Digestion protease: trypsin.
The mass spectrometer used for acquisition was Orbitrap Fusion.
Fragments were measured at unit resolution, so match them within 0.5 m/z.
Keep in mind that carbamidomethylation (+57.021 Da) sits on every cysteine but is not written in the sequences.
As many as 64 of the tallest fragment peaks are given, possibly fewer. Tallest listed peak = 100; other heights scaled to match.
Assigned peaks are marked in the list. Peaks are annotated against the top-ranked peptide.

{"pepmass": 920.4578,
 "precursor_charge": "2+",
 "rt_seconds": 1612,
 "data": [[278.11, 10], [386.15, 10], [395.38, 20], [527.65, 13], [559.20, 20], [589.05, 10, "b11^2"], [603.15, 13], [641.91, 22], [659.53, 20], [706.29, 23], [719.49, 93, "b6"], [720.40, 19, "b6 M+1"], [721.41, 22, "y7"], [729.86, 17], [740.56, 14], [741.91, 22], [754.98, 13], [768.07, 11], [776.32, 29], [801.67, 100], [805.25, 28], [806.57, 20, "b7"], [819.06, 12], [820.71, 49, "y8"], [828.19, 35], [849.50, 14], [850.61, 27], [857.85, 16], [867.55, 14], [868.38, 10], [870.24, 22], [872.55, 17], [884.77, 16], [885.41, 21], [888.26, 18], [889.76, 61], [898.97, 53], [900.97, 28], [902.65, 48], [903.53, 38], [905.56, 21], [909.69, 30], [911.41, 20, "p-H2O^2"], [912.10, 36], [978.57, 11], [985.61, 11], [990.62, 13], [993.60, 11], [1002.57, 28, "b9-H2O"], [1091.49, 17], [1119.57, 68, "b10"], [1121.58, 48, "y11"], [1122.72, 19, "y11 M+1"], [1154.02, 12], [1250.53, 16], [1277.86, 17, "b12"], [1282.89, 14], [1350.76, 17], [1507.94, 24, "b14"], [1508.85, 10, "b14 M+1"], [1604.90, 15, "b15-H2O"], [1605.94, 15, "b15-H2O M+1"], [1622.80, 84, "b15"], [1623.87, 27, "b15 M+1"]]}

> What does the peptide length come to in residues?
17 residues.

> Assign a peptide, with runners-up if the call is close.
RGYNIDSLTVGTTEDAK [high]

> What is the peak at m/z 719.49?
The peak at m/z 719.49 is the ion b6, which here means the first 6 residues (RGYNID), charge 1+.

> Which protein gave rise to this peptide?
Acetolactate synthase small subunit (ilvN, A0AAC9QUD6), residues 27 to 43.